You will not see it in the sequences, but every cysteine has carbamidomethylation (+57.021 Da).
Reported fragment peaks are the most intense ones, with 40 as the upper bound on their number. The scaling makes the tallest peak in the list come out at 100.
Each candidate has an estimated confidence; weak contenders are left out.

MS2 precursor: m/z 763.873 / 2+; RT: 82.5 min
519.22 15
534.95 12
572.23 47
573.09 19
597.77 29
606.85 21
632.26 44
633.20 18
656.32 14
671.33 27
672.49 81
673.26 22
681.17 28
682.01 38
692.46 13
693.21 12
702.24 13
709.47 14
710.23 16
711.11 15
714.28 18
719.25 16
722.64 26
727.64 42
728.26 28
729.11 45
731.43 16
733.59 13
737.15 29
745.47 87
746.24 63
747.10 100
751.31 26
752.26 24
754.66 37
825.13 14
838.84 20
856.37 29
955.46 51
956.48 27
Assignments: y5 (572.23), y6 (671.33), b6 (656.32), b8 (856.37), b9 (955.46), b7-H2O (709.47), parent-H2O^2 (754.66), y5 isotope (573.09), b9 isotope (956.48)
Proposed sequence: QVVTEVAEVTSSMF
Probability: 0.90
Formula: C66H107N15O24S
Calculated monoisotopic mass: 1525.7334 Da
Bonds covered: 3 of 13

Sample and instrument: Peptides were produced with trypsin as the protease. The spectra were recorded with CID fragmentation. Expect fragment mass errors of up to 0.5 m/z.